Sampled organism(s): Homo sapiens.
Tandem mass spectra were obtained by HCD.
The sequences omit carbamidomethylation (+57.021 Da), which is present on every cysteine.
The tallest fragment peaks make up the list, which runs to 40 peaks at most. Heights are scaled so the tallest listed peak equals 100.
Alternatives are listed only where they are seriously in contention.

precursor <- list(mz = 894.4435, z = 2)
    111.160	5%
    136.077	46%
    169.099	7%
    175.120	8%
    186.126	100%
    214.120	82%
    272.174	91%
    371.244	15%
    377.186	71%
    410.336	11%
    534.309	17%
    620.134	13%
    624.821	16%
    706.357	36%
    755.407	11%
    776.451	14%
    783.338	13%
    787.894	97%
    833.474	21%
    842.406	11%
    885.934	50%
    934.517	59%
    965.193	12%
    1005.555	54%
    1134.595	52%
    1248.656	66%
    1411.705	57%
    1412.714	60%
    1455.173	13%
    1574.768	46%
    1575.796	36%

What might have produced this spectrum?
NVYYNEATGNKYVPR (0.99)

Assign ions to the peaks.
136.08 imm(Y)
175.12 y1
186.13 a2
214.12 b2
272.17 y2
371.24 y3
377.19 b3
534.31 y4
624.82 y11^2+
706.36 y12^2+
776.45 y6
783.34 b6
787.89 y13^2+
833.47 y7
885.93 precursor-NH3^2+
934.52 y8
1005.56 y9
1134.60 y10
1248.66 y11
1411.71 y12
1412.71 y12 iso1
1574.77 y13

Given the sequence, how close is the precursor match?
Expected m/z 894.4392; deviation +4.8 ppm.

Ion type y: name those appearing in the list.
y1, y2, y3, y4, y6, y7, y8, y9, y10, y11, y12 and y13.

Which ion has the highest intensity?
m/z 186.126 is assigned as a2, that is, the first 2 residues (NV), charge 1+, minus CO.